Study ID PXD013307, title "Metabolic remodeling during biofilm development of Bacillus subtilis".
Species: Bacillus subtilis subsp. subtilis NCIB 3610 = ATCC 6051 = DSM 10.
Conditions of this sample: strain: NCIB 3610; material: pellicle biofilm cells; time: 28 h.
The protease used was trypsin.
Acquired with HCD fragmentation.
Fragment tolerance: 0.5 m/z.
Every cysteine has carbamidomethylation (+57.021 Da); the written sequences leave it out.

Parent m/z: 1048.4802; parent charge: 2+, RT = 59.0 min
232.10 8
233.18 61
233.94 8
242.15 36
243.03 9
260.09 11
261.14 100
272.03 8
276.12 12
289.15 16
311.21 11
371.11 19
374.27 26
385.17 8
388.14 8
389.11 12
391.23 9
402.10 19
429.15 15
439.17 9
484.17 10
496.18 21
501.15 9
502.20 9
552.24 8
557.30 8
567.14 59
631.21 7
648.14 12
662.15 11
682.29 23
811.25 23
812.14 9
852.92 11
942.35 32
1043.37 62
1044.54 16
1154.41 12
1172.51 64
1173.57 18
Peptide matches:
- LFLQCVYETMEDAGYTR, secure
Modified residues: only the fixed ones | Error: +3.2 ppm | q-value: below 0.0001 | Measured neutral mass: 2094.946 Da
Peak assignments: 276.12: y2 +TR | 439.17: y3 +Y | 496.18: y4 +G | 567.14: y5 +A | 682.29: y6 +D | 811.25: y7 +E | 942.35: y8 +M | 1043.37: y9 +T | 1172.51: y10 +E | 261.14: b2 +LF | 374.27: b3 +L | 502.20: b4 +Q | 662.15: b5 +C | 852.92: y14-H2O(2+) | 484.17: b4-H2O | 233.18: a2 | 1154.41: b9 or y10-H2O | 812.14: y7 13C | 1044.54: y9 13C | 1173.57: y10 13C